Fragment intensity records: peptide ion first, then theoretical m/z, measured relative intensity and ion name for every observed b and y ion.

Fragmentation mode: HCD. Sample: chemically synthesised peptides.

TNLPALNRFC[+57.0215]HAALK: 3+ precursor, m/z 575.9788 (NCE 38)
[216.098,1.00] <b2>
[699.377,0.42] <y12(2+)>
[147.113,0.18] <y1>
[260.197,0.14] <y2>
[650.851,0.11] <y11(2+)>
[331.234,0.10] <y3>
[402.271,0.08] <y4>
[329.182,0.05] <b3>
[755.919,0.05] <y13(2+)>
[615.332,0.04] <y10(2+)>
[539.330,0.03] <y5>
[558.790,0.02] <y9(2+)>
[846.429,0.02] <y7>
[1116.573,0.02] <y9>
[1300.694,0.02] <y11>
[1229.657,0.01] <y10>

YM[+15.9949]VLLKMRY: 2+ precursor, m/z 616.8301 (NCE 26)
[922.554,1.00] <y7>
[535.298,0.77] <y8(2+)>
[823.486,0.72] <y6>
[710.402,0.63] <y5>
[311.106,0.59] <b2>
[597.318,0.42] <y4>
[410.174,0.41] <b3>
[461.781,0.22] <y7(2+)>
[469.223,0.22] <y3>
[526.293,0.16] <b8(2+)>
[523.258,0.15] <b4>
[182.081,0.11] <y1>
[338.182,0.08] <y2>
[636.343,0.08] <b5>
[412.247,0.04] <y6(2+)>

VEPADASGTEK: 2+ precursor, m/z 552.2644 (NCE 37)
[778.358,1.00] <y8>
[875.411,0.95] <y9>
[707.321,0.85] <y7>
[438.209,0.76] <y9(2+)>
[592.294,0.47] <y6>
[229.118,0.41] <b2>
[521.257,0.35] <y5>
[434.225,0.22] <y4>
[147.113,0.15] <y1>
[377.203,0.09] <y3>
[276.155,0.08] <y2>

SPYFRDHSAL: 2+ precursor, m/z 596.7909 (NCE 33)
[495.725,1.00] <b8(2+)>
[452.209,0.79] <b7(2+)>
[1008.490,0.79] <y8>
[553.275,0.52] <y9(2+)>
[531.244,0.46] <b9(2+)>
[845.426,0.46] <y7>
[903.411,0.43] <b7>
[185.092,0.31] <b2>
[766.352,0.28] <b6>
[698.358,0.16] <y6>
[990.443,0.15] <b8>
[504.749,0.14] <y8(2+)>
[348.155,0.12] <b3>
[132.102,0.11] <y1>
[203.139,0.09] <y2>
[1105.542,0.07] <y9>
[651.325,0.06] <b5>
[427.230,0.05] <y4>
[1061.480,0.05] <b9>
[290.171,0.04] <y3>

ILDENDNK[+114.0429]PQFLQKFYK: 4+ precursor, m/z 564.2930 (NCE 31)
[599.835,1.00] <y9(2+)>
[892.460,0.37] <y13(2+)>
[676.666,0.30] <y15(3+)>
[227.175,0.24] <b2>
[714.360,0.23] <y16(3+)>
[835.438,0.23] <y12(2+)>
[1198.662,0.23] <y9>
[1014.495,0.20] <y15(2+)>
[720.904,0.19] <y10(2+)>
[777.925,0.19] <y11(2+)>
[973.551,0.19] <y7>
[713.398,0.17] <y5>
[956.981,0.17] <y14(2+)>
[826.482,0.15] <y6>
[147.113,0.13] <y1>
[310.176,0.13] <y2>
[585.340,0.11] <y4>
[457.245,0.10] <y3>
[595.309,0.08] <y13(3+)>
[487.279,0.07] <y7(2+)>
[638.323,0.05] <y14(3+)>
[1101.609,0.05] <y8>
[342.202,0.04] <b3>
[400.225,0.04] <y9(3+)>
[551.308,0.04] <y8(2+)>
[413.745,0.03] <y6(2+)>
[471.245,0.03] <b4>
[518.952,0.02] <y11(3+)>
[557.295,0.02] <y12(3+)>
[700.315,0.02] <b6>

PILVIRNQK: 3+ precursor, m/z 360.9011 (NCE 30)
[435.780,1.00] <y7(2+)>
[658.399,0.97] <y5>
[757.468,0.97] <y6>
[379.238,0.43] <y6(2+)>
[211.144,0.41] <b2>
[492.322,0.38] <y8(2+)>
[870.552,0.31] <y7>
[545.315,0.21] <y4>
[324.228,0.18] <b3>
[147.113,0.17] <y1>
[329.703,0.13] <y5(2+)>
[389.214,0.10] <y3>
[273.161,0.03] <y4(2+)>
[346.745,0.03] <b6(2+)>
[403.766,0.03] <b7(2+)>

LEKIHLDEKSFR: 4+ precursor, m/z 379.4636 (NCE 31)
[409.219,1.00] <y3>
[516.267,0.55] <y8(2+)>
[322.187,0.28] <y2>
[333.682,0.19] <y5(2+)>
[572.809,0.19] <y9(2+)>
[781.384,0.19] <y6>
[175.119,0.18] <y1>
[894.468,0.18] <y7>
[537.314,0.16] <y4>
[425.245,0.14] <b7(2+)>
[447.738,0.13] <y7(2+)>
[666.357,0.13] <y5>
[391.196,0.12] <y6(2+)>
[269.161,0.09] <y4(2+)>
[424.907,0.07] <y10(3+)>
[243.134,0.06] <b2>
[467.921,0.06] <y11(3+)>
[371.229,0.05] <b3>
[621.372,0.04] <b5>
[636.857,0.03] <y10(2+)>
[205.113,0.02] <y3(2+)>
[344.514,0.02] <y8(3+)>
[382.208,0.02] <y9(3+)>
[311.190,0.01] <b5(2+)>
[489.766,0.01] <b8(2+)>
[849.483,0.01] <b7>
[1031.527,0.01] <y8>

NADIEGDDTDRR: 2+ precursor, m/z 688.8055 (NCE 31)
[538.752,1.00] <y9(2+)>
[331.220,0.64] <y2>
[301.114,0.32] <b3>
[175.119,0.28] <y1>
[417.689,0.27] <y7(2+)>
[547.295,0.19] <y4>
[414.198,0.17] <b4>
[662.322,0.16] <y5>
[543.241,0.12] <b5>
[1046.391,0.12] <b10>
[596.265,0.09] <y10(2+)>
[834.370,0.09] <y7>
[631.784,0.08] <y11(2+)>
[715.289,0.08] <b7>
[482.210,0.07] <y8(2+)>
[830.316,0.06] <b8>
[186.087,0.05] <b2>
[963.413,0.05] <y8>
[1202.492,0.04] <b11>

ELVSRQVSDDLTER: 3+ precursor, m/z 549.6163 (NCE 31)
[702.857,1.00] <y12(2+)>
[653.323,0.79] <y11(2+)>
[835.379,0.45] <y7>
[405.209,0.33] <y3>
[748.347,0.31] <y6>
[633.320,0.28] <y5>
[518.293,0.25] <y4>
[243.134,0.12] <b2>
[609.807,0.10] <y10(2+)>
[175.119,0.09] <y1>
[759.400,0.06] <y13(2+)>
[304.162,0.05] <y2>
[934.448,0.04] <y8>
[713.394,0.03] <b6>
[812.462,0.02] <b7>
[1062.506,0.02] <y9>

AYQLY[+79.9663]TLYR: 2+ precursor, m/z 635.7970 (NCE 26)
[908.428,1.00] <y6>
[795.344,0.74] <y5>
[518.747,0.51] <y7(2+)>
[363.166,0.39] <b3>
[338.182,0.31] <y2>
[235.108,0.29] <b2>
[552.314,0.27] <y4>
[175.119,0.15] <y1>
[600.278,0.13] <y8(2+)>
[451.266,0.11] <y3>
[1036.486,0.09] <y7>
[476.250,0.06] <b4>
[454.717,0.04] <y6(2+)>
[719.280,0.03] <b5>
[398.175,0.02] <y5(2+)>
[820.328,0.02] <b6>
[933.412,0.02] <b7>

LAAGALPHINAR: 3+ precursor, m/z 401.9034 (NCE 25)
[707.395,1.00] <y6>
[354.201,0.68] <y6(2+)>
[510.291,0.50] <y10(2+)>
[185.128,0.30] <b2>
[545.809,0.24] <y11(2+)>
[474.772,0.21] <y9(2+)>
[305.675,0.12] <y5(2+)>
[410.743,0.10] <y7(2+)>
[473.283,0.10] <y4>
[610.342,0.08] <y5>
[313.187,0.07] <b4>
[360.199,0.06] <y3>
[384.224,0.05] <b5>
[820.479,0.05] <y7>
[446.262,0.04] <y8(2+)>
[175.119,0.02] <y1>
[256.166,0.02] <b3>
[948.537,0.02] <y9>
[891.516,0.01] <y8>

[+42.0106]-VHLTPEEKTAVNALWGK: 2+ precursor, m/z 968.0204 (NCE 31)
[279.145,1.00] <b2>
[493.277,0.61] <b4>
[392.229,0.56] <b3>
[1442.764,0.39] <y13>
[390.214,0.30] <y3>
[959.531,0.19] <y9>
[1543.812,0.14] <y14>
[204.134,0.12] <y2>
[897.481,0.12] <y16(2+)>
[688.378,0.09] <y6>
[503.298,0.07] <y4>
[147.113,0.06] <y1>
[787.446,0.06] <y7>
[1432.743,0.06] <b13>
[574.335,0.05] <y5>
[848.415,0.05] <b7>
[858.483,0.04] <y8>
[1087.626,0.04] <y10>
[1216.668,0.04] <y11>
[1247.663,0.04] <b11>
[1545.827,0.04] <b14>
[716.875,0.03] <b13(2+)>
[719.372,0.03] <b6>
[772.409,0.03] <y14(2+)>
[828.951,0.03] <y15(2+)>
[866.457,0.03] <b15(2+)>
[894.968,0.03] <b16(2+)>
[1148.595,0.03] <b10>
[721.886,0.02] <y13(2+)>
[773.417,0.02] <b14(2+)>
[976.510,0.02] <b8>
[1361.706,0.02] <b12>
[1656.896,0.02] <y15>
[574.801,0.01] <b10(2+)>

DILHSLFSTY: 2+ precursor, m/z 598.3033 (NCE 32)
[182.081,1.00] <y1>
[679.377,0.49] <b6>
[566.293,0.48] <b5>
[283.129,0.46] <y2>
[826.446,0.46] <b7>
[479.261,0.32] <b4>
[913.478,0.12] <b8>
[229.118,0.11] <b2>
[370.161,0.03] <y3>